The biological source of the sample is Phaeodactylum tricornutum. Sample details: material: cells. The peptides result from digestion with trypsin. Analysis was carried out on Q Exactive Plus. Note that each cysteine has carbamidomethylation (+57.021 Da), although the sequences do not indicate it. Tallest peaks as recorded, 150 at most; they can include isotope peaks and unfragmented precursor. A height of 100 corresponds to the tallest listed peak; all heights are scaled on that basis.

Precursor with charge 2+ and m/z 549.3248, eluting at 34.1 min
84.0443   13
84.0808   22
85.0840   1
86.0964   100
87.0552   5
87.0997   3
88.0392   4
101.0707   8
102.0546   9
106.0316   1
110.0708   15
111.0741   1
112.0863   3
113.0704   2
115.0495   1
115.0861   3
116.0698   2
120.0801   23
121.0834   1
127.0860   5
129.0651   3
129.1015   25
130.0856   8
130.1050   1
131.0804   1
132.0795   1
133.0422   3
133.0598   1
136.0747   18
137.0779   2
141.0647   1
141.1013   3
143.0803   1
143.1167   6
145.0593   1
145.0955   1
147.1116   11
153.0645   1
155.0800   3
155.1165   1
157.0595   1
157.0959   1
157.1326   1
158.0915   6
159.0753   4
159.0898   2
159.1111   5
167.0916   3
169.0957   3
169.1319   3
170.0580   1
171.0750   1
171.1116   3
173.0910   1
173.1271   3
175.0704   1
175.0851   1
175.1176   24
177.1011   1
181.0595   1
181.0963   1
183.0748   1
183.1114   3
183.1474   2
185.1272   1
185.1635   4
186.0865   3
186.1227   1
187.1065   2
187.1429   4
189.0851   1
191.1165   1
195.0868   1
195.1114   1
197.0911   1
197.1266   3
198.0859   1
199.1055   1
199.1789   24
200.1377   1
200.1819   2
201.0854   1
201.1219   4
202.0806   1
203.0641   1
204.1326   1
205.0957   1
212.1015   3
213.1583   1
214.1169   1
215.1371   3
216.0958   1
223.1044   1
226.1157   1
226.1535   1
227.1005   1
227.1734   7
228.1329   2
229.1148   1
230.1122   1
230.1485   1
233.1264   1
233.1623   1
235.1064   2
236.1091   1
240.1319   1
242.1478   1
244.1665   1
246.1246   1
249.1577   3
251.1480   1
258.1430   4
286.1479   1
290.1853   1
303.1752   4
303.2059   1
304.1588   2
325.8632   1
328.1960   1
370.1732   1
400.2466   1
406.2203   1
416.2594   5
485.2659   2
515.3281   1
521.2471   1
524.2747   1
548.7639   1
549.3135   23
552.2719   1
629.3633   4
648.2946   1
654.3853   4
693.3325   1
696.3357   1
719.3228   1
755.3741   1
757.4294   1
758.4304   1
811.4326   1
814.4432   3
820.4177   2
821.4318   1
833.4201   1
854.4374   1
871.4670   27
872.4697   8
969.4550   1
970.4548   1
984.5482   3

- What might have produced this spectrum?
  LLGGQNVLQR (99%)

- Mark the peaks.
  - 84.0443: imm. Q-NH3
- 86.0964: imm. L/I
- 87.0552: imm. N
- 87.0997: imm. L/I iso1
- 101.0707: imm. Q
- 112.0863: imm. R-NH3
- 158.0915: y1-NH3
- 175.1176: y1
- 199.1789: a2
- 200.1819: a2 iso1
- 227.1734: b2
- 228.1329: int(LGG)
- 286.1479: y2-NH3
- 303.1752: y2
- 416.2594: y3
- 515.3281: y4
- 629.3633: y5
- 757.4294: y6
- 758.4304: y6 iso1
- 814.4432: y7
- 854.4374: y8-NH3
- 871.4670: y8
- 872.4697: y8 iso1
- 984.5482: y9